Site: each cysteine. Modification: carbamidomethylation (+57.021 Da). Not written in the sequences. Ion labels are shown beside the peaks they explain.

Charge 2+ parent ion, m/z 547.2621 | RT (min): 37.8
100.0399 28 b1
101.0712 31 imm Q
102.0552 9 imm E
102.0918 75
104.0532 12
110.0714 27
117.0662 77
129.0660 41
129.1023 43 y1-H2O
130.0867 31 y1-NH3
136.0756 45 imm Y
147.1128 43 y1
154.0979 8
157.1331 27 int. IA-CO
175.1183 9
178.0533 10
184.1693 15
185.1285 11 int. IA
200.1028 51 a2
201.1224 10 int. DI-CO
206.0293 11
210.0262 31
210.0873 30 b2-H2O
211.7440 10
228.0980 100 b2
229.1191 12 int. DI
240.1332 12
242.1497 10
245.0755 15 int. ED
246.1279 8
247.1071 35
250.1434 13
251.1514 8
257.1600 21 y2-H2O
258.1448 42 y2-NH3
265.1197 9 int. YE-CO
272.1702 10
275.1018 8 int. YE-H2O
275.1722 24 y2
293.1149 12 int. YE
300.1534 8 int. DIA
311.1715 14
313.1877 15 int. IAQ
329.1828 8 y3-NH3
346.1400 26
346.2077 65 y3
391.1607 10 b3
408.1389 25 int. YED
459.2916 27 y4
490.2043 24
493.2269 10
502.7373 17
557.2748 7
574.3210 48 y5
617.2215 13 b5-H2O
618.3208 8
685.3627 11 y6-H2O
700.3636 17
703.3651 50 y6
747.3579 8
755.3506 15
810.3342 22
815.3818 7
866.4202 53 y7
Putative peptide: [Formyl]-AQYEDIAQK - good, 90%
Error: +0.8 ppm
Intensity explained: 61%
Bond coverage: 8 of 8
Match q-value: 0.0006
Residues whose order the peaks leave open: none

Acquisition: Species in the dataset: Mus musculus and Rattus norvegicus. Conditions of this sample: genotype: T178B knockdown (shRNA); treatment: affinity purification with anti-PTPRS; method: Q Exactive HF-X, HCD top25. The protein sample was treated with trypsin for digestion.